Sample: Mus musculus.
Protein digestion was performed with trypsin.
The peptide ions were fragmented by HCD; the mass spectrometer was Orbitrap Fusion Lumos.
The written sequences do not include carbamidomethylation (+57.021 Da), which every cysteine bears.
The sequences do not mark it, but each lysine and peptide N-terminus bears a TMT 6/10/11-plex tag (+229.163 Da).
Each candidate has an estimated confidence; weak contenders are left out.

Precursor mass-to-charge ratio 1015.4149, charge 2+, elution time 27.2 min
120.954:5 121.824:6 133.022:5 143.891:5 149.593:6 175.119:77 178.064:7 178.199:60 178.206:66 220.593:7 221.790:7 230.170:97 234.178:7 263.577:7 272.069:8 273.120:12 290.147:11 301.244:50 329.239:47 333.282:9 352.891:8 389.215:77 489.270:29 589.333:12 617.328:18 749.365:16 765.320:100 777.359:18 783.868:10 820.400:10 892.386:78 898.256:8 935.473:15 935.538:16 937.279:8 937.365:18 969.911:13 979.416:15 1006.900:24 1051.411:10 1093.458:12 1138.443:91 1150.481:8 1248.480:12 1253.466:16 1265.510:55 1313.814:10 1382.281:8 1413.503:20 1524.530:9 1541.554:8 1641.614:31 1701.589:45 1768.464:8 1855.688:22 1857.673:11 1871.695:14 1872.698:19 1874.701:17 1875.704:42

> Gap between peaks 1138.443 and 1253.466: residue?
The match is aspartate (D): gap 115.023, residue mass 115.027.

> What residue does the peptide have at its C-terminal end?
Arginine, R.

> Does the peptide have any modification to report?
No, nothing to report.

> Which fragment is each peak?
  175.119 y1 +R
  290.147 y2 +D
  389.215 y3 +V
  765.320 y6 +CTD
  937.365 y8 +GD
  1051.411 y9 +N
  1138.443 y10 +S
  1253.466 y11 +D
  1413.503 y12 +C
  1541.554 y13 +Q
  1701.589 y14 +C
  329.239 b1 +V
  489.270 b2 +C
  617.328 b3 +Q
  777.359 b4 +C
  892.386 b5 +D
  979.416 b6 +S
  1093.458 b7 +N
  1150.481 b8 +G
  1265.510 b9 +D
  1641.614 b12 +CTD
  273.120 y2-NH3
  1524.530 y13-NH3
  1248.480 b9-NH3
  301.244 a1
  589.333 a3
  749.365 a4
  1006.900 prec-NH3++
  230.170 whole tag

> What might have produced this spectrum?
VCQCDSNGDCTDVDR (almost certain)

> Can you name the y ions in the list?
y1, y2, y3, y6, y8, y9, y10, y11, y12, y13 and y14.

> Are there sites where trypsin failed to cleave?
None.

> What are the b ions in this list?
b1, b2, b3, b4, b5, b6, b7, b8, b9 and b12.